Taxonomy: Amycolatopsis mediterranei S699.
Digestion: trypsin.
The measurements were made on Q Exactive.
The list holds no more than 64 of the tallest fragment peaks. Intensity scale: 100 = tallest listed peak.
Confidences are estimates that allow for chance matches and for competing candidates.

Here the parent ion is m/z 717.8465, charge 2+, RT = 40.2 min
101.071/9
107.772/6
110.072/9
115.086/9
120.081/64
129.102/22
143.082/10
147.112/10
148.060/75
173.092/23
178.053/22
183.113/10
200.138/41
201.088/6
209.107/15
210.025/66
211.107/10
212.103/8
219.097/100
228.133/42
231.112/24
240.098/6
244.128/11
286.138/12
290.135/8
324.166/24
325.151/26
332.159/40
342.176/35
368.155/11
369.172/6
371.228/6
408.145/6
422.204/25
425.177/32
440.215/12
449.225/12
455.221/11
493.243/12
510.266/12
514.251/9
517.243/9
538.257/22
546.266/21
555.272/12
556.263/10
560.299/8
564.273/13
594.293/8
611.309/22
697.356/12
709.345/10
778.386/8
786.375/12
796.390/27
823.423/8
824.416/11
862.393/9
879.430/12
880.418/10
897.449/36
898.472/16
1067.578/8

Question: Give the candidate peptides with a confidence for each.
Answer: QVNPATGQTFTAAE, 99%

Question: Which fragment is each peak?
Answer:
148.060,y1
219.097,y2
290.135,y3
538.257,y5
228.133,b2
342.176,b3
510.266,b5
611.309,b6
796.390,b8
897.449,b9
201.088,y2-H2O
211.107,b2-NH3
324.166,b3-H2O
325.151,b3-NH3
422.204,b4-NH3
493.243,b5-NH3
594.293,b6-NH3
778.386,b8-H2O
879.430,b9-H2O
880.418,b9-NH3
101.071,a1
200.138,a2
115.086,int(AA-CO)
143.082,int(AA)
173.092,int(AT)
212.103,int(NP)
244.128,int(TAA)
455.221,int(PATGQ)
120.081,F immonium

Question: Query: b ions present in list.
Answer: b2, b3, b5, b6, b8 and b9.

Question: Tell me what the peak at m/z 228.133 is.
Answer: m/z 228.133 is identified as b2, representing the first 2 residues (QV), charge 1+.